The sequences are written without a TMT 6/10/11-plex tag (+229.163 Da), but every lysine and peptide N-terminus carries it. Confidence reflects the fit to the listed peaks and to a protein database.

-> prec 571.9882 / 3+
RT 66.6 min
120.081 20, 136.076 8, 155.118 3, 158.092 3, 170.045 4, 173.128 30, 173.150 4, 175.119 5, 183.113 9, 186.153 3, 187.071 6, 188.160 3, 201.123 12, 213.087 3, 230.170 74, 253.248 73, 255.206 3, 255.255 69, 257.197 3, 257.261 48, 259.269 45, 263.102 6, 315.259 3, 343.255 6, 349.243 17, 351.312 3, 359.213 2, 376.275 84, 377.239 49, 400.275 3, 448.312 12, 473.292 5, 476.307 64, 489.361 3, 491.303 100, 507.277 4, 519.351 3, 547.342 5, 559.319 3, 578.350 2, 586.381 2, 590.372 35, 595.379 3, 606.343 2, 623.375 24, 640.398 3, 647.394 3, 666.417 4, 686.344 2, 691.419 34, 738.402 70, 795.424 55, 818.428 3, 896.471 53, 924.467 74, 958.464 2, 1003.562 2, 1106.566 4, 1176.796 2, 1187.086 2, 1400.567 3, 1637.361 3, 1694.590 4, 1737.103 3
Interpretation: FVFDGEVTVDK
ID confidence: 99%
PTMs: only the fixed ones
Formula: C74[13C]8H126N14[15N]2O23
Theoretical neutral mass: 1712.9391 Da
Mass error: +2.1 ppm
Bond coverage: 10 of 10
Measured neutral mass: 1712.943 Da
Stretches of unproven order: none
Peak assignments: 120.081 Imm-F; 173.128 int VT-CO; 183.113 int VT-H2O; 187.071 int GE; 201.123 int VT; 230.170 intact tag; 263.102 int FD; 349.243 a1; 376.275 y1; 377.239 b1; 448.312 a2; 473.292 y2-H2O; 476.307 b2; 491.303 y2; 590.372 y3; 595.379 a3; 623.375 b3; 691.419 y4; 738.402 b4; 795.424 b5; 896.471 a6; 924.467 b6; 1106.566 b8-H2O

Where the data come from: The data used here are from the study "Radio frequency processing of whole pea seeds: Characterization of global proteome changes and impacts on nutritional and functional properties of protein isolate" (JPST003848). The sample was taken from Lathyrus oleraceus subsp. oleraceus. Recorded for this sample: material: seed protein isolate. enzyme=trypsin. Spectra were acquired on Q Exactive.